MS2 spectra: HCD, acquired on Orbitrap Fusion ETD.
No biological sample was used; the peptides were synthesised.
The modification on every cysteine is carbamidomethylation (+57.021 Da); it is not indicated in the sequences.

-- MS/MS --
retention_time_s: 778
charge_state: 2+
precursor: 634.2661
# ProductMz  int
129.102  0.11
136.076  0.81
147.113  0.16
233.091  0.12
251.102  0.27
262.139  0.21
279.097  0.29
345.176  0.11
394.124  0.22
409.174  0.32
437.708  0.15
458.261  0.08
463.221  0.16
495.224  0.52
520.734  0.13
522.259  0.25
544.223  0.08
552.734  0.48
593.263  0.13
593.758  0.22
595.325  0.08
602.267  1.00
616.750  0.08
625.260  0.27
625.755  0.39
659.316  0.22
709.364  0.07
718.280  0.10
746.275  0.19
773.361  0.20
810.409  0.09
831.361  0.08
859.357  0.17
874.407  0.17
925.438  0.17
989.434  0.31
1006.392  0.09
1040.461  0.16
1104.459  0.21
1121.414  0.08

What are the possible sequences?
YDDTNHIM(+15.99)DK [99%]

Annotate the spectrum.
147.113 is y1, 262.139 is y2, 409.174 is y3, 522.259 is y4, 659.316 is y5, 773.361 is y6, 874.407 is y7, 437.708 is y7^2, 989.434 is y8, 495.224 is y8^2, 1104.459 is y9, 552.734 is y9^2, 279.097 is b2, 394.124 is b3, 746.275 is b6, 859.357 is b7, 1006.392 is b8, 1121.414 is b9, 129.102 is y1-H2O, 345.176 is y3-CH4SO, 458.261 is y4-CH4SO, 595.325 is y5-CH4SO, 709.364 is y6-CH4SO, 810.409 is y7-CH4SO, 925.438 is y8-CH4SO, 463.221 is y8-CH4SO^2, 1040.461 is y9-CH4SO, 520.734 is y9-CH4SO^2, 544.223 is y9-NH3^2, 251.102 is a2, 718.280 is a6, 831.361 is a7, 602.267 is parent-CH4SO^2, 625.260 is parent-H2O^2, 625.755 is parent-NH3^2, 136.076 is imm(Y)

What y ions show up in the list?
y1, y2, y3, y4, y5, y6, y7, y8 and y9.

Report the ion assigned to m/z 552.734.
Peak m/z 552.734 -> y9^2: the last 9 residues (DDTNHIMDK), charge 2+.

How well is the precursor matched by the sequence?
The m/z calculates to 634.2666, so the error is -0.8 ppm.